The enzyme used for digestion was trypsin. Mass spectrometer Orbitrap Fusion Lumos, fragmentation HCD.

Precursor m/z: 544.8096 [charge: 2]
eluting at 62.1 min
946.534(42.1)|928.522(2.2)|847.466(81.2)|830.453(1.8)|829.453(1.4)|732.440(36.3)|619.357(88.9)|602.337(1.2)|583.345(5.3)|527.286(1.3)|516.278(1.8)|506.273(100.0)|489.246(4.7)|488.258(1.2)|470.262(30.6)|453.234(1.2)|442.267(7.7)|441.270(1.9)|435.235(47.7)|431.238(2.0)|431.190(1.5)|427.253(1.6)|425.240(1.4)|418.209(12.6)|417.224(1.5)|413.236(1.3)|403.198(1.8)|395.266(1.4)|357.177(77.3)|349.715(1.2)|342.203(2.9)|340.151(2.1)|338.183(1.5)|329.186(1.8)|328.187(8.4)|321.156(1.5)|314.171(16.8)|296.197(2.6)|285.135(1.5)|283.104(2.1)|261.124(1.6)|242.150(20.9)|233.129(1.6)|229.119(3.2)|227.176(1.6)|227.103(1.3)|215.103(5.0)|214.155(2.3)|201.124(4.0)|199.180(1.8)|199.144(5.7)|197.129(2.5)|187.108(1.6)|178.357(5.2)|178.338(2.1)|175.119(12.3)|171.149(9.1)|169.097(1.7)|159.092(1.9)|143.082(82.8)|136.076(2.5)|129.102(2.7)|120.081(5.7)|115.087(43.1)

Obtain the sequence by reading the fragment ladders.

The precursor is at m/z 544.8096, its charge is 2+, and its neutral mass is 1087.605 Da.

The y series is read from the C-terminus and starts from water plus a proton (19.018):
y1 175.119: +156.101 = R
y2 338.183: +163.064 = Y
y3 435.235: +97.052 = P
y4 506.273: +71.038 = A
y5 619.357: +113.084 = L/I
y6 732.440: +113.083 = L/I
y7 847.466: +115.026 = D
y8 946.534: +99.068 = V
From the final y ion to the whole peptide (MH+): 142.08 = a mass that would fit A + A

For the b series, read from the N-terminus and start from a proton (1.007):
b(n) 143.082: +142.075 = a mass that would fit A + A
b(n) 242.150: +99.068 = V
b(n) 357.177: +115.027 = D
b(n) 470.262: +113.085 = L/I
b(n) 583.345: +113.083 = L/I

From these steps alone: <gap 142.075>VDLLAPYR. I and L are not distinguished.

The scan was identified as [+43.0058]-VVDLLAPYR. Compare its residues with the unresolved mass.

[+43.0058]-V weighs 142.074, for the gap of 142.075.
Its calculated mass is 1087.603 Da, and the precursor gives 1087.605.

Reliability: good
Ion assignments: 115.087 is a1; 136.076 is immonium Y; 143.082 is b1; 169.097 is int(AP); 175.119 is y1; 187.108 is int(VD-28); 199.180 is int(LL-28); 201.124 is int(DL-28); 214.155 is a2; 215.103 is int(VD); 227.176 is int(LL); 229.119 is int(DL); 233.129 is int(PY-28); 242.150 is b2; 261.124 is int(PY); 321.156 is y2-17; 328.187 is int(VDL); 329.186 is a3; 338.183 is y2; 342.203 is int(DLL); 357.177 is b3; 395.266 is int(LLAP); 417.224 is y3-18; 418.209 is y3-17; 435.235 is y3; 441.270 is int(VDLL); 442.267 is a4; 470.262 is b4; 488.258 is y4-18; 489.246 is y4-17; 506.273 is y4; 583.345 is b5; 619.357 is y5; 732.440 is y6; 829.453 is y7-18; 847.466 is y7; 928.522 is y8-18; 946.534 is y8